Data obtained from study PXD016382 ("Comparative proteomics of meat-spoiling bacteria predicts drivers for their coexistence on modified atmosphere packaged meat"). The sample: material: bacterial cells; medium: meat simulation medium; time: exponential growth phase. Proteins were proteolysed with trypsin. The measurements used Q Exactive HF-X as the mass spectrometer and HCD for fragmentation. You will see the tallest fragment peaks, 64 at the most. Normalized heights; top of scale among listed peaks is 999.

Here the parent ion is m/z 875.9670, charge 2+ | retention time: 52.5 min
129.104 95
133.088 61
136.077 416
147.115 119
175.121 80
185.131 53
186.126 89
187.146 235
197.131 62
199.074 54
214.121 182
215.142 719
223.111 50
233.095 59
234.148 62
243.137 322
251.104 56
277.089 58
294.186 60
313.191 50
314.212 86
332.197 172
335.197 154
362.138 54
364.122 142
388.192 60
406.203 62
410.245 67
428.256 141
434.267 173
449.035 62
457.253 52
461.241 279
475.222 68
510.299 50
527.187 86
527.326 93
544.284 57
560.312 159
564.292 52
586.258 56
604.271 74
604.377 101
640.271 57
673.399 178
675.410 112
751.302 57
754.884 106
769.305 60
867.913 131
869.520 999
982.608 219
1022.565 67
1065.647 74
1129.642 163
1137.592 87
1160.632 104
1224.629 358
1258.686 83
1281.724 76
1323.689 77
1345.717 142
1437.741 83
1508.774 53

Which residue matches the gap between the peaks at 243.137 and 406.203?
The residue matching the gap of 163.066 is tyrosine (Y), residue mass 163.063.

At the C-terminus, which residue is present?
K (lysine).

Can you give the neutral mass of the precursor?
1749.919 Da, found by subtracting 1.00728 from the m/z and multiplying the difference by 2.

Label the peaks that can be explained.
[(147.115, "y1 +K"), (332.197, "y3 +GQ"), (461.241, "y4 +E"), (560.312, "y5 +V"), (673.399, "y6 +L"), (869.520, "y8 +PV"), (982.608, "y9 +L"), (1129.642, "y10 +M(+15.99)"), (1258.686, "y11 +E"), (1345.717, "y12 +S"), (1508.774, "y13 +Y"), (243.137, "b2 +EI"), (406.203, "b3 +Y"), (129.104, "y1-H2O"), (1065.647, "y10-CH4SO"), (1281.724, "y12-CH4SO"), (388.192, "b3-H2O"), (475.222, "b4-H2O"), (604.271, "b5-H2O"), (751.302, "b6-H2O"), (215.142, "a2"), (197.131, "int. PV"), (223.111, "int. YS-CO"), (233.095, "int. YS-H2O"), (251.104, "int. YS"), (277.089, "int. EM(+15.99)"), (364.122, "int. SEM(+15.99)"), (457.253, "int. M(+15.99)LPV"), (527.187, "int. YSEM(+15.99)"), (136.077, "Y immonium")]

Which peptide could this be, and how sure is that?
1) EIYSEM(+15.99)LPVLVEGQK, 0.90